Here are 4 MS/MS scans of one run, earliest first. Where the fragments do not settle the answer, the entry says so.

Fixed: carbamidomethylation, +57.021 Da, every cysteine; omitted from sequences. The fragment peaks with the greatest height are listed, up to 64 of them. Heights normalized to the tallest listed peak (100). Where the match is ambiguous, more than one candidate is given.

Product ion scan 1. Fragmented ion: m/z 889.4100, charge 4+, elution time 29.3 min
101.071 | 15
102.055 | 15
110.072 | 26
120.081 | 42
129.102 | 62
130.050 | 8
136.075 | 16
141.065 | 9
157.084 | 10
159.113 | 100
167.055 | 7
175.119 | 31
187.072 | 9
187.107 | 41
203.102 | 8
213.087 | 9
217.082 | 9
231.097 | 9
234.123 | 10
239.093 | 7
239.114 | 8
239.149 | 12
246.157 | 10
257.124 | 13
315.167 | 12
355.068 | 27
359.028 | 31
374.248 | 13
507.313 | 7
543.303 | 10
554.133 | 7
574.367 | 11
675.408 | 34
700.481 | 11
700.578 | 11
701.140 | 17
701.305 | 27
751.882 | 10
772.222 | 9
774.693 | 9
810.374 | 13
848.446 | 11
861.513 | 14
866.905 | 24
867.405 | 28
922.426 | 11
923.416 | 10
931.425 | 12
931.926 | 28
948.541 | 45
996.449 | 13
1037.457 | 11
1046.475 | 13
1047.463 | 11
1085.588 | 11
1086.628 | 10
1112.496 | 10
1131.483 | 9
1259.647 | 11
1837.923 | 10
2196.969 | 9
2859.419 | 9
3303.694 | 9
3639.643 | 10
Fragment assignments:
101.071: imm. Q
102.055: imm. E
110.072: imm. H
120.081: imm. F
159.113: a2
175.119: y1
187.072: int. EG
187.107: b2
203.102: int. TT
213.087: int. ET-18
217.082: int. SE
231.097: int. ET
246.157: y2
257.124: int. QQ
315.167: b3
374.248: y3
543.303: y10(2+)
574.367: y5
675.408: y6
751.882: y14(2+)
861.513: y8
866.905: y16(2+)
867.405: y16(2+) isotope
922.426: y17-18(2+)
931.425: y17(2+)
931.926: y17(2+) isotope
948.541: y9
1037.457: y19-18(2+)
1046.475: y19(2+)
1085.588: y10
1259.647: y12
Proposed peptide: SVQQKVNFSEEGETEEDDQDSSHSSVTTVKAR as its M+1 isotope
P(correct): 0.85
Cleavages seen: 15 of 31 | Measured neutral mass: 3553.611 Da (M+1 peak)

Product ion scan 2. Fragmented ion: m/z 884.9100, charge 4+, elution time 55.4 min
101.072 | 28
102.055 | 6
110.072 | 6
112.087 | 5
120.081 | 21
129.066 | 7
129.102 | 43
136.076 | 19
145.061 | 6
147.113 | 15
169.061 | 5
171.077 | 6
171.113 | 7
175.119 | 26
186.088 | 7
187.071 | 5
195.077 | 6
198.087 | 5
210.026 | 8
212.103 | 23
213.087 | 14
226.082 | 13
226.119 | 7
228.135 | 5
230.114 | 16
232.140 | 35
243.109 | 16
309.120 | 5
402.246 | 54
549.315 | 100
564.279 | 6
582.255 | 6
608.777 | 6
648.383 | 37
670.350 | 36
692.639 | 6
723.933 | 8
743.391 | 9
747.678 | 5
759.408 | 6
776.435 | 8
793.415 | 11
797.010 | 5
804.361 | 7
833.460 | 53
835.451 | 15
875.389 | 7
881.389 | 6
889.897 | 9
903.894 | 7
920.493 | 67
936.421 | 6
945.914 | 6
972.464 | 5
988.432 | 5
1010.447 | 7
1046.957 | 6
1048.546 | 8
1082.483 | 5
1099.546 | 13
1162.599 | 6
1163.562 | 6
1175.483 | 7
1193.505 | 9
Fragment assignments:
101.072: imm. Q
112.087: imm. R-17
120.081: imm. F
129.066: int. GA
136.076: imm. Y
145.061: int. SG
171.113: int. LG
175.119: y1
186.088: int. QG
212.103: int. TQ-18
228.135: int. QV
230.114: int. TQ
232.140: y2
243.109: int. NQ
402.246: y4
549.315: y5
648.383: y6
759.408: y7-17
776.435: y7
833.460: y8
920.493: y9
1048.546: y10
1162.599: y11
Proposed peptide: KLGTDKCDN(deam)SSMSLQMGYTQGANQSGQVFGLGR
P(correct): 0.30
Lower-ranked matches: KLGTDKCDNSSMSLQ(deam)MGYTQGANQSGQVFGLGR [0.20]; KLGTDKCDNSSMSLQMGYTQ(deam)GANQSGQVFGLGR [0.20]; KLGTDKCDNSSMSLQMGYTQGAN(deam)QSGQVFGLGR [0.10]
Measured neutral mass: 3535.611 Da

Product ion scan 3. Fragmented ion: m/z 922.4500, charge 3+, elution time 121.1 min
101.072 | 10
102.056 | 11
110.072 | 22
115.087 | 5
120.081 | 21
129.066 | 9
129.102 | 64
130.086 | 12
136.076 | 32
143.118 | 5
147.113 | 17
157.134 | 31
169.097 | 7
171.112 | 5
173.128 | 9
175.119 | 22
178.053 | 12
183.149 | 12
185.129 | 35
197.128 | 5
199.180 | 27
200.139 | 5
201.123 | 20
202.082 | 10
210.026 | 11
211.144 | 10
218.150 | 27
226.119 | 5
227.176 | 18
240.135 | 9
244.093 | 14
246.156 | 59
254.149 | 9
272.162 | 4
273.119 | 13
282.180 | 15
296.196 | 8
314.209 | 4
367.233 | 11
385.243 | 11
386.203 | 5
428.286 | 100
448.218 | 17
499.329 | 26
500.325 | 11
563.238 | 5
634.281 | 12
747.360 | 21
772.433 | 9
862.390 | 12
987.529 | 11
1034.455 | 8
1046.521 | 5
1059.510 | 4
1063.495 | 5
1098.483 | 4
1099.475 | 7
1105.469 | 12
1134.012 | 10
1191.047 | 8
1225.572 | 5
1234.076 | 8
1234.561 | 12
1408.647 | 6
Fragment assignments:
102.056: imm. E
120.081: imm. F
157.134: a2
175.119: y1
185.129: b2
246.156: y2
254.149: int. SLA-18
272.162: int. SLA
273.119: y5-18(2+)
296.196: int. LLS-18
314.209: int. LLS
367.233: b4-18
385.243: b4
448.218: y4
563.238: y5
634.281: y6
747.360: y7
862.390: y8
1034.455: y19(2+)
1098.483: y20(2+)
1105.469: y10
1134.012: y21(2+)
1225.572: y23-17(2+)
1234.076: y23(2+)
1408.647: y13
Proposed peptide: ALLSLAKGDRSEDFGVNEDLADSDAR as its M+1 isotope
P(correct): 0.90
Cleavages seen: 15 of 25 | Measured neutral mass: 2764.328 Da (M+1 peak)

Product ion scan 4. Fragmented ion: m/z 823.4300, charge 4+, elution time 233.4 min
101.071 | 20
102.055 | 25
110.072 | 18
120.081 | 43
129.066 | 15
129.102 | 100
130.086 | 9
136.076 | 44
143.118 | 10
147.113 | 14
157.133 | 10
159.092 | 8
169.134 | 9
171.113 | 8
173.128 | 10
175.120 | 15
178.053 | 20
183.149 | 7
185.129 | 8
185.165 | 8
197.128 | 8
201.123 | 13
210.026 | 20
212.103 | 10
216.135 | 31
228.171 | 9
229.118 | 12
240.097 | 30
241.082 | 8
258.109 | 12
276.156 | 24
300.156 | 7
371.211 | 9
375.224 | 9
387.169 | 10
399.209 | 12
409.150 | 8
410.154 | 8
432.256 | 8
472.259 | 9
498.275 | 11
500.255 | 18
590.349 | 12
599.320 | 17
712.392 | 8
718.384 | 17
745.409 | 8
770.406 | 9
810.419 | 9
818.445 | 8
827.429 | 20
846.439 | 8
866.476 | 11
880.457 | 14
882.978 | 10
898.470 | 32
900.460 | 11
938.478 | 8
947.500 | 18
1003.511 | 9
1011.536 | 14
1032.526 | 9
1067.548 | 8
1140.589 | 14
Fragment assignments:
101.071: imm. Q
102.055: imm. E
136.076: imm. Y
171.113: a2
276.156: y2
300.156: int. LDA
375.224: y3
387.169: b4
472.259: a5
498.275: int. PMGIV
500.255: b5
590.349: y5
599.320: b6
818.445: y14(2+)
827.429: b8
880.457: b9-18
882.978: y15(2+)
898.470: b9
938.478: y16-18(2+)
947.500: y16(2+)
1140.589: b11
Proposed peptide: TPMGIVLDALEQQEEGINRLTDYISKVKE as its M+1 isotope
P(correct): 0.85
Cleavages seen: 12 of 28 | Measured neutral mass: 3289.691 Da (M+1 peak)

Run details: This one is from Homo sapiens. Conditions of this sample: material: peripheral blood mononuclear cells; treatment: inflammatory stimulation; extract: cytoplasmic protein fraction; method: Q Exactive, shotgun LC-MS/MS. Precursor fragmentation: HCD.